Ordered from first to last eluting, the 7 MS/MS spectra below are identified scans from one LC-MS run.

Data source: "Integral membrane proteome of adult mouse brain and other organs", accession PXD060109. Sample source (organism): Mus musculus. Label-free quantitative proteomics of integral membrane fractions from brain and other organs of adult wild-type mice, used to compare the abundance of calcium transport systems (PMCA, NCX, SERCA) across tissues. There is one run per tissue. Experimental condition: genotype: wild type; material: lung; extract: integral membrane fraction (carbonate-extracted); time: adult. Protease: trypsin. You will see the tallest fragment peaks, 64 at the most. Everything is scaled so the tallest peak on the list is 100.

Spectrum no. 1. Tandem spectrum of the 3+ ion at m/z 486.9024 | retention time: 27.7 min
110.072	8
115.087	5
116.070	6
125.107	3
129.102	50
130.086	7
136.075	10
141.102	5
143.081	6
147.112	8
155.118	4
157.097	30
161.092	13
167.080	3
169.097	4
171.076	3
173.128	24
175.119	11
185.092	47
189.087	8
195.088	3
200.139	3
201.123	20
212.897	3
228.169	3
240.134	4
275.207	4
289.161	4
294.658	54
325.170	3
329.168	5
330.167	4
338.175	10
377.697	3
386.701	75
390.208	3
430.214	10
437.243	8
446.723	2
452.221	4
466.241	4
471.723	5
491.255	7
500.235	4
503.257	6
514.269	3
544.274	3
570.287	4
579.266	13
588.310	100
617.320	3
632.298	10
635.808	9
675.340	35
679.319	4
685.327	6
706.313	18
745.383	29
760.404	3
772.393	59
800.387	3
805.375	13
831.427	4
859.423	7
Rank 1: TSLGTGHVSNSENR 90%
Elemental formula: C57H95N21O24; Monoisotopic mass: 1457.6859 Da; Protein: Junctional cadherin 5-associated protein (Jcad, Q5DTX6)
Peak identities:
y1 175.119
y2 289.161
y6 706.313
y7 805.375
y8^2 471.723
y9^2 500.235
y11^2 579.266
y12^2 635.808
y13^2 679.319
b2 189.087
b2-18 171.076
a2 161.092
immonium H 110.072

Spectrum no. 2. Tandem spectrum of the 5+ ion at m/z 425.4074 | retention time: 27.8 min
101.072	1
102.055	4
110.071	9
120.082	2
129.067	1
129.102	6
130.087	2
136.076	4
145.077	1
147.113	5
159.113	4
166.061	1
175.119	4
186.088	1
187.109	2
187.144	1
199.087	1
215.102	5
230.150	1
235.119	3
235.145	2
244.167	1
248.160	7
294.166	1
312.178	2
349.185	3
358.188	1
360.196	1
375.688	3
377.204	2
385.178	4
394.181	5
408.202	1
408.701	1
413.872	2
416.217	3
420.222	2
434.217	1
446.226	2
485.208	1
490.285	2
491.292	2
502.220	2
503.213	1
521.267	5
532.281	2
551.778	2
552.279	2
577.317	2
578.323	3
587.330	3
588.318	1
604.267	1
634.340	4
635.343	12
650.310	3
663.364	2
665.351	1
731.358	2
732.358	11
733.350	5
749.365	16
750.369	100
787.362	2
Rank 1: ERKEEDPHTTLHETASSR 99%
Elemental formula: C86H139N29O34; Monoisotopic mass: 2122.0039 Da
Peak identities:
y1 175.119
y3 349.185
y4 420.222
y5 521.267
y6 650.310
y10^2 551.778
y11^3 413.872
b6 787.362
b6^2 394.181
b11^3 446.226
b6-18^2 385.178
a1 102.055
immonium H 110.071
y10^2+i 552.279

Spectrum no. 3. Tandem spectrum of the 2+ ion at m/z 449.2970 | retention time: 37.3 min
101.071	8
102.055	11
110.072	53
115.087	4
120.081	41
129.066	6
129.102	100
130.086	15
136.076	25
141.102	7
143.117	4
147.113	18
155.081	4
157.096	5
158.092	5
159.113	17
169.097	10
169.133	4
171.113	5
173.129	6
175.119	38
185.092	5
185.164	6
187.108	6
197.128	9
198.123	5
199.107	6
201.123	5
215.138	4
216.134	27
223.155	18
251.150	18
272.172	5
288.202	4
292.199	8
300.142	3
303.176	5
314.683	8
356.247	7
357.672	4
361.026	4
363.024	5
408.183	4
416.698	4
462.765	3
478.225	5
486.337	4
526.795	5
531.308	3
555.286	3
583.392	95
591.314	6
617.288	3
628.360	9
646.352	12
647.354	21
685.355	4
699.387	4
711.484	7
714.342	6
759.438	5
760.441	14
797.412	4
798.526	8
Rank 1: VSKPVLVR 99%
Elemental formula: C41H76N12O10; Monoisotopic mass: 896.5807 Da; Protein: Endosome/lysosome-associated apoptosis and autophagy regulator 1 (Elapor1, A2AFS3)
Peak identities:
y1 175.119
y4 486.337
y5 583.392
y5^2 292.199
y6 711.484
y6^2 356.247
y7 798.526
b2 187.108
y1-17 158.092
b2-18 169.097
a2 159.113

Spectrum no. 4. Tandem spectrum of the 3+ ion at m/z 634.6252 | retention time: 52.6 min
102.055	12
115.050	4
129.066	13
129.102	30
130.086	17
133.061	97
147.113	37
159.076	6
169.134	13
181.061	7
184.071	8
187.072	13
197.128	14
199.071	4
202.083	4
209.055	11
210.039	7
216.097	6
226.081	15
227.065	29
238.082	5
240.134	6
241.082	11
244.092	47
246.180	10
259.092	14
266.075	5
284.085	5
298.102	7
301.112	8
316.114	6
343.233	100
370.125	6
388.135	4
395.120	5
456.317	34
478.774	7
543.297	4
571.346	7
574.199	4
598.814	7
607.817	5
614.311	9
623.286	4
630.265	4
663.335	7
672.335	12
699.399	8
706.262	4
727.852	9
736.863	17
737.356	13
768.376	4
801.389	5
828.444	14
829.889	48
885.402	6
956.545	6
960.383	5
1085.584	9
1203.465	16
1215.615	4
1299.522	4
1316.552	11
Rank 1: DQGEEEEEKEQDIPVK 99%
Elemental formula: C78H124N20O35; Monoisotopic mass: 1900.8538 Da; Protein: Sodium-dependent phosphate transport protein 2B (Slc34a2, Q9DBP0)
Peak identities:
y1 147.113
y2 246.180
y3 343.233
y4 456.317
y5 571.346
y6 699.399
y7 828.444
y8 956.545
y8^2 478.774
y9 1085.584
y9^2 543.297
y10^2 607.817
y11^2 672.335
y12^2 736.863
y13^2 801.389
y14^2 829.889
b2 244.092
b3 301.112
b10 1203.465
y1-18 129.102
y1-17 130.086
y10-18^2 598.814
y11-18^2 663.335
y12-18^2 727.852
y15-17^2 885.402
b2-18 226.081
b2-17 227.065
b3-17 284.085
a2 216.097
int GE-28 159.076
int PV-28 169.134
int GE 187.072
int PV 197.128
int EE-18 241.082
int EE 259.092
int GEE-18 298.102
int GEE 316.114
int EEE-18 370.125
int EEE 388.135
immonium E 102.055

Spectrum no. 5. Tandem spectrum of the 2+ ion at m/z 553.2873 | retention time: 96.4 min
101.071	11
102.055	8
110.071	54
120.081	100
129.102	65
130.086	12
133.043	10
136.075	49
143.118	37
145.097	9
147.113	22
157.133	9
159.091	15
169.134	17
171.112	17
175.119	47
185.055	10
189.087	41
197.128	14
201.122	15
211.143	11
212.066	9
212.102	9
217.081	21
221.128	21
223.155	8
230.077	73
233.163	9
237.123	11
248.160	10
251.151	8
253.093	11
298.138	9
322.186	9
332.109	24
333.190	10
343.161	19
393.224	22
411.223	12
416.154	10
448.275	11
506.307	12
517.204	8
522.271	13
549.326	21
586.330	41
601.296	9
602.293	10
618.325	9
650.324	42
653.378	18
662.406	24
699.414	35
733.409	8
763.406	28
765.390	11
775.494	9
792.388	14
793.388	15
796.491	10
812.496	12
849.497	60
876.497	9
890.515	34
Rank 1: DNLIQM[Oxidation]LSR 99%
Elemental formula: C45H80N14O16S; Monoisotopic mass: 1104.5597 Da; Protein: NLR family member X1 (Nlrx1, Q3TL44)
Peak identities:
y1 175.119
y4 522.271
y5 650.324
y6 763.406
y7 876.497
b2 230.077
b3 343.161
y5-64 586.330
y6-64 699.414
y7-64 812.496
b2-18 212.066
immonium Q 101.071
Further peaks fit a co-eluting peptide: VATYDHIGPNVC[Carbamidomethyl]M[Oxidation]GDHKPVFLAFR, charge 5, m/z 552.87; its peaks: b2 171.112, y2 322.186, y3 393.224, y4 506.307, y5 653.378, y7 849.497

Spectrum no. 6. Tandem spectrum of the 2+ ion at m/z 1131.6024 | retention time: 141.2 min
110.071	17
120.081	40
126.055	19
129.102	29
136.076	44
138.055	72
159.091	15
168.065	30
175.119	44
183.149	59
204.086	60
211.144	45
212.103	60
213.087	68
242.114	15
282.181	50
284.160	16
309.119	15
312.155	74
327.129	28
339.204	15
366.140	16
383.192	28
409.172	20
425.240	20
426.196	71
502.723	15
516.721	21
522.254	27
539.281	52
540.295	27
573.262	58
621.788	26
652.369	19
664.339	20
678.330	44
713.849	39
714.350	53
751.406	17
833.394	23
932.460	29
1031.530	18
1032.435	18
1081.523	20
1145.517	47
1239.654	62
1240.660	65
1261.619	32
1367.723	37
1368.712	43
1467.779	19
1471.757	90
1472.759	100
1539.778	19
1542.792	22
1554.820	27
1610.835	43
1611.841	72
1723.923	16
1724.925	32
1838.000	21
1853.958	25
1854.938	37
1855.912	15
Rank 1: NPDVLLGSVQPMFLLTNTFR 90%
Elemental formula: C103H164N26O29S; Monoisotopic mass: 2261.1878 Da; Protein: Integrin alpha-L (Itgal, P24063)
Peak identities:
y1 175.119
y6 751.406
y10 1239.654
y11 1367.723
y14 1610.835
y15 1723.923
b2 212.103
b3 327.129
b4 426.196
b5 539.281
b6 652.369
b3-18 309.119
b4-17 409.172
b5-17 522.254
int PDV 312.155
int PDVL 425.240
immonium F 120.081
y10+i 1240.660
y14+i 1611.841
y15+i 1724.925

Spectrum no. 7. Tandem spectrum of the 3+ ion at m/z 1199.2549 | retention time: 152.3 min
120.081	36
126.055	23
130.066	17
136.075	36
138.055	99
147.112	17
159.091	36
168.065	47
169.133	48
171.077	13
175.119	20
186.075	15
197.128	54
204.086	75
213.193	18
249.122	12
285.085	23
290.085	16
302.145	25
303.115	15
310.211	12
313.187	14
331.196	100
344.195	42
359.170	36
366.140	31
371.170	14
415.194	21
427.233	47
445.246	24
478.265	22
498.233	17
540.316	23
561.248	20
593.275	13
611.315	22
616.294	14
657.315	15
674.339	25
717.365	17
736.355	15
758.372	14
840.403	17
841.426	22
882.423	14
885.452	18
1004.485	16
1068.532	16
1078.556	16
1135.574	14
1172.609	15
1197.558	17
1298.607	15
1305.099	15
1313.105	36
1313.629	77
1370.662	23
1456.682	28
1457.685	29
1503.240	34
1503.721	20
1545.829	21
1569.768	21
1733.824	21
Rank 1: WDLPVFTLPFNMALSMYLSATGHYNTFFPSK 90%
Elemental formula: C172H243N37O44S2; Monoisotopic mass: 3594.7356 Da; Protein: Urea transporter 1 (Slc14a1, Q8VHL0)
Peak identities:
y1 147.112
y3 331.196
y4 478.265
y10 1197.558
y11 1298.607
y13 1456.682
y14 1569.768
b3 415.194
b5 611.315
b6 758.372
y3-18 313.187
b7-18 841.426
b11-17 1313.629
int LPV 310.211
int PVF 344.195
int PFN 359.170
int PFNMA 561.248
immonium F 120.081
immonium Y 136.075
immonium W 159.091
y13+i 1457.685